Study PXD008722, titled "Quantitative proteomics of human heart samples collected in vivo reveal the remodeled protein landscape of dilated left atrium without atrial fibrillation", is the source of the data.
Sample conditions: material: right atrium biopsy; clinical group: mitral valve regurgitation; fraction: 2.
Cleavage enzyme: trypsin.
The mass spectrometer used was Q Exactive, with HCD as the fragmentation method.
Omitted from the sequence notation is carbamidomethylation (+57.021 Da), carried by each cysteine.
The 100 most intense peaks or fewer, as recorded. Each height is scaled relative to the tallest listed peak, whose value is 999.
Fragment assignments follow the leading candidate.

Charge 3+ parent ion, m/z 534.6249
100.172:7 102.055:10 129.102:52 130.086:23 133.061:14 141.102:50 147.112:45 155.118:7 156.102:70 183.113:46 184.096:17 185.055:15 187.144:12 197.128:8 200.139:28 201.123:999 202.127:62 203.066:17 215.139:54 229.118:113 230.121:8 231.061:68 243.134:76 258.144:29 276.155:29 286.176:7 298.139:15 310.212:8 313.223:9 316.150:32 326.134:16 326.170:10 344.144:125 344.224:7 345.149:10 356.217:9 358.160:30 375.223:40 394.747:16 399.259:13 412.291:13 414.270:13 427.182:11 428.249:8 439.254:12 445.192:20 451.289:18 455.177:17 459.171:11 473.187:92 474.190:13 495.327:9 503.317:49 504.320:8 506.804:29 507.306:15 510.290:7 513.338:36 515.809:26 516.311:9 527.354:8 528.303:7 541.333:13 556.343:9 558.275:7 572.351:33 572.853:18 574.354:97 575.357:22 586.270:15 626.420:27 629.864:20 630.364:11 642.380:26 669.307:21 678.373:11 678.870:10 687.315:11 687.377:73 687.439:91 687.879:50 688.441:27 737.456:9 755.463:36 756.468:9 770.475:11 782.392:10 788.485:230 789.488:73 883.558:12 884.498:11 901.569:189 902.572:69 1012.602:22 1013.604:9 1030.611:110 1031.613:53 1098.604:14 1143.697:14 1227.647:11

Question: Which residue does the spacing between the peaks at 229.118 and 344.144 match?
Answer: Gap: 115.026 | Match: aspartate (D) | Residue mass: 115.027

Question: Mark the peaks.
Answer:
mz,ion
147.112,y1
276.155,y2
375.223,y3
503.317,y4
574.354,y5
687.439,y6
344.224,y6(2+)
788.485,y7
394.747,y7(2+)
901.569,y8
451.289,y8(2+)
1030.611,y9
515.809,y9(2+)
1143.697,y10
572.351,y10(2+)
629.864,y11(2+)
687.377,y12(2+)
229.118,b2
344.144,b3
459.171,b4
1227.647,b11
129.102,y1-H2O
130.086,y1-NH3
258.144,y2-H2O
556.343,y5-H2O
770.475,y7-H2O
883.558,y8-H2O
1012.602,y9-H2O
506.804,y9-H2O(2+)
678.373,y12-H2O(2+)
326.134,b3-H2O
201.123,a2
316.150,a3
187.144,int(LT-CO)
197.128,int(LT-H2O)
200.139,int(AK)
203.066,int(DD-CO)
215.139,int(LT)
231.061,int(DD)
243.134,int(LE)
286.176,int(TLA)
313.223,int(LAK)
356.217,int(LEL)
358.160,int(DLE)
399.259,int(LTLA)
412.291,int(LAKV)
414.270,int(TLAK)
428.249,int(AKVE)
473.187,int(DDLE)
102.055,immonium E
202.127,a2+i
230.121,b2+i
345.149,b3+i
474.190,int(DDLE)+i
504.320,y4+i
507.306,y9-H2O(2+)+i
516.311,y9(2+)+i
572.853,y10(2+)+i
575.357,y5+i
630.364,y11(2+)+i
678.870,y12-H2O(2+)+i
687.879,y12(2+)+i
688.441,y6+i
789.488,y7+i
902.572,y8+i
1013.604,y9-H2O+i
1031.613,y9+i

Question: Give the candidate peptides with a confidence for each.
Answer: DIDDLELTLAKVEK
Reliability: very high

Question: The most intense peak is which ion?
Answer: mz=201.123; ion=a2; description=the first 2 residues (DI), charge 1+, minus CO